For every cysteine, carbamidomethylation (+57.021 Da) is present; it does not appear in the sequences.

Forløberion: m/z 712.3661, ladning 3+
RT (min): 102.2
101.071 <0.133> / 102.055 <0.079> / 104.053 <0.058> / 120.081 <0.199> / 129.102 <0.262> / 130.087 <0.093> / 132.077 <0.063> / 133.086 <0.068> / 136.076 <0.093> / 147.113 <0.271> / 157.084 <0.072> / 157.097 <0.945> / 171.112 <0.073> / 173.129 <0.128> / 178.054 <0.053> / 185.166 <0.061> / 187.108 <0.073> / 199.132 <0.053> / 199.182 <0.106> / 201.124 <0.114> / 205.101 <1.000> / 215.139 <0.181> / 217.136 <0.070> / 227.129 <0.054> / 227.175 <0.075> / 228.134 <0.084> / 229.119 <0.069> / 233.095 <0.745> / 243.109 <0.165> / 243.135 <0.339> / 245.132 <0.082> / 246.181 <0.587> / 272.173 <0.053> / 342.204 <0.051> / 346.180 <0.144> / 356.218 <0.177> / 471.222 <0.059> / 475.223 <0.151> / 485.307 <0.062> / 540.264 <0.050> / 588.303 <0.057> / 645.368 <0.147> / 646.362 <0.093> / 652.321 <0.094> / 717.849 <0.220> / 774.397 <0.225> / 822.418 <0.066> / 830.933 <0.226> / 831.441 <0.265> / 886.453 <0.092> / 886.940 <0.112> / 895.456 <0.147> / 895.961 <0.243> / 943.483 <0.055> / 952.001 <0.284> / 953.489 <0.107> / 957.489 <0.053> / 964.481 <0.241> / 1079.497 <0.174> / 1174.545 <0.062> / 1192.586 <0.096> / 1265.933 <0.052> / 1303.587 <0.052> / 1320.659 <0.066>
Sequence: TMLELLNQLDGFDARGDVK
Confidence: very strong, 99%
Theoretical neutral mass: 2134.0729 Da; Precursor mass error: +1.7 ppm; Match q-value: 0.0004; Observed mass: 2134.076 Da
Marked peaks: 147.11: y1, 246.18: y2, 645.37: y6, 964.48: y9, 1079.50: y10, 540.26: y10(2+), 1192.59: y11, 1320.66: y12, 717.85: y13(2+), 774.40: y14(2+), 830.93: y15(2+), 895.46: y16(2+), 952.00: y17(2+), 233.10: b2, 346.18: b3, 475.22: b4, 588.30: b5, 943.48: b8, 129.10: y1-18, 130.09: y1-17, 652.32: y12-17(2+), 822.42: y15-17(2+), 886.45: y16-18(2+), 886.94: y16-17(2+), 205.10: a2, 199.18: LL-28 internal, 201.12: LD-28 internal, 215.14: LE-28 internal, 217.14: ML-28 internal, 227.18: LL internal, 228.13: LN internal, 229.12: LD internal, 243.11: NQ internal, 243.14: LE internal, 245.13: ML internal, 356.22: LEL internal, 471.22: NQLD internal, 101.07: Imm-Q, 102.06: Imm-E, 104.05: Imm-M, 120.08: Imm-F, 831.44: y15(2+) 13C, 895.96: y16(2+) 13C

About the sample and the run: The sample analysed here came from Marchantia polymorpha. Digestion enzyme: trypsin. MS/MS on Q Exactive, fragmentation by HCD.